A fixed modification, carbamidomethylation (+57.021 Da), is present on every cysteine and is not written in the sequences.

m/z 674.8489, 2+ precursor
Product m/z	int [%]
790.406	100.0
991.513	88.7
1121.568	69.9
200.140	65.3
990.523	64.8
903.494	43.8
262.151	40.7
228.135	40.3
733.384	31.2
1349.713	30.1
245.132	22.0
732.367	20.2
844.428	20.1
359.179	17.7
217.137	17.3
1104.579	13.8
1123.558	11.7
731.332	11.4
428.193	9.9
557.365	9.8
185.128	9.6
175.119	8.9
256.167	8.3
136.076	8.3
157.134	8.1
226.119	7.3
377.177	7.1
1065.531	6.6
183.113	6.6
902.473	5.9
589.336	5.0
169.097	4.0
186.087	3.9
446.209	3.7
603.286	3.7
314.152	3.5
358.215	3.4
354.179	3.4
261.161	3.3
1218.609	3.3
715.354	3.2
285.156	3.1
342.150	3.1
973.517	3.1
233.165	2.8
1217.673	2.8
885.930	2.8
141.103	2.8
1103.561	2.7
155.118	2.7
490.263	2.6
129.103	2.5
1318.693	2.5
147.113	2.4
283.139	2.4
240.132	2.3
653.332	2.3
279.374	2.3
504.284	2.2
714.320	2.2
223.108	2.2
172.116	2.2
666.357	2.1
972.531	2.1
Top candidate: NLMSLGGSVIDSR 99%
Mods: none | Chemical formula: C55H97N17O20S | Calculated mass: 1347.6816 Da | Share of listed intensity explained: 62% | Bonds covered: 10 of 12 | Protein's organism: Trichoplusia ni | Precursor neutral mass: 1347.683 Da | Residues the ladder does not order: N1-L2, G7-S8
Fragment matches: 175.119 -> y1 | 200.140 -> a2 | 217.137 -> int. LM-28 | 228.135 -> b2 | 245.132 -> int. LM | 262.151 -> y2 | 342.150 -> b3-17 | 359.179 -> b3 | 377.177 -> y3 | 428.193 -> b4-18 | 446.209 -> b4 | 490.263 -> y4 | 589.336 -> y5 | 733.384 -> y7 | 790.406 -> y8 | 903.494 -> y9 | 972.531 -> b10 | 990.523 -> y10 | 1103.561 -> y11-18 | 1121.568 -> y11

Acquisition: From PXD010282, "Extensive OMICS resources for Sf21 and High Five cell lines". Species in the dataset: Spodoptera frugiperda and Trichoplusia ni. Conditions of this sample: strain: High Five; material: cells; extract: tryptic peptides, high pH reversed-phase prefractionated; method: MaxQuant Andromeda peak list, HCD FTMS. Digest: trypsin. Multiply charged fragments may be listed at their singly charged m/z, since the data were charge-deconvoluted.